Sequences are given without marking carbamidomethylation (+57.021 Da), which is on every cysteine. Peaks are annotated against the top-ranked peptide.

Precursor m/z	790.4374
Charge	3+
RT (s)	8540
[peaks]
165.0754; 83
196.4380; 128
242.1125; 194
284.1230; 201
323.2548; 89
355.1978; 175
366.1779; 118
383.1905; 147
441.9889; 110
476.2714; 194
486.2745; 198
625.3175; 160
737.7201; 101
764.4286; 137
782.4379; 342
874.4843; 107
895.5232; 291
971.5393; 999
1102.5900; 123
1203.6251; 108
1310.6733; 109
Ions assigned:
476.2714 y4
874.4843 y8
971.5393 y9 +P
486.2745 y9^2
1102.5900 y10 +M
1203.6251 y11 +T
355.1978 b4
782.4379 b8
895.5232 b9 +L
764.4286 b8-H2O
242.1125 int(GPS)
284.1230 int(PAD)
383.1905 int(PADV)
625.3175 int(PADVLE)
Call: LGPSTQVVLLSATMPADVLEVTK - 90%
Theoretical neutral mass: 2368.2923 Da
Precursor mass error: -0.8 ppm
Order not fixed by the main ion series: L1-S4, T5-V8, L10-A12, A16-L19, E20-K23

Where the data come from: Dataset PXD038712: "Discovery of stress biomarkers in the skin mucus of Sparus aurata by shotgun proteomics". This sample is of Sparus aurata origin. Sample details: material: skin mucus; treatment: hypoxia. Proteins were subjected to digestion with trypsin. Acquired on Q Exactive.